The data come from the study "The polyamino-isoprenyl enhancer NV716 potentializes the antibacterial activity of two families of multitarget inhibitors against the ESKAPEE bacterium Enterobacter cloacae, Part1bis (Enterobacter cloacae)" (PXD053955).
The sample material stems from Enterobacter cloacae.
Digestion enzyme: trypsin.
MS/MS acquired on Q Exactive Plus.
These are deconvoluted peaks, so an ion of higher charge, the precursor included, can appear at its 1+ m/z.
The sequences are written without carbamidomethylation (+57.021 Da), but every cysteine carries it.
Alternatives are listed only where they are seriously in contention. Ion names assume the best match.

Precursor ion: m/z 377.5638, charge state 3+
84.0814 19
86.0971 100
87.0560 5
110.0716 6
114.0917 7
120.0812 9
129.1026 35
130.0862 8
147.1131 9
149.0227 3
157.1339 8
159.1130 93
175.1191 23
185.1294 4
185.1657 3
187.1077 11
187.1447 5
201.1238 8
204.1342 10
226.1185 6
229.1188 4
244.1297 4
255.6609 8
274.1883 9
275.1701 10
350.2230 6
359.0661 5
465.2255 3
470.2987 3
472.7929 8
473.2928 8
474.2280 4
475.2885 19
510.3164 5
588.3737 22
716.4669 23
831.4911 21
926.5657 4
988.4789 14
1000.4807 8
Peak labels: 147.1131 y1 +K | 204.1342 y2 +G | 275.1701 y3 +A | 475.2885 y5 +SL | 588.3737 y6 +L | 716.4669 y7 +K | 831.4911 y8 +D | 472.7929 y9++ +L | 187.1077 b2 +SV | 129.1026 y1-H2O | 130.0862 y1-NH3 | 350.2230 y7-NH3++ | 926.5657 y9-H2O | 159.1130 a2 | 157.1339 internal LA-CO | 185.1294 internal LA | 201.1238 internal LS | 229.1188 internal LD | 244.1297 internal DK | 470.2987 internal LDKL | 84.0814 immonium K-NH3 | 86.0971 immonium L/I | 473.2928 y9++ isotope
Proposed sequence: SVLDKLSLAGK (confidence 0.99)
Modified residues: none; Monoisotopic mass: 1129.6707 Da; Error: -1.0 ppm; Backbone bonds with an ion: 8 of 10; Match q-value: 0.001; Measured neutral mass: 1129.670 Da; Residues whose order the peaks leave open: S1-V2, S7-L8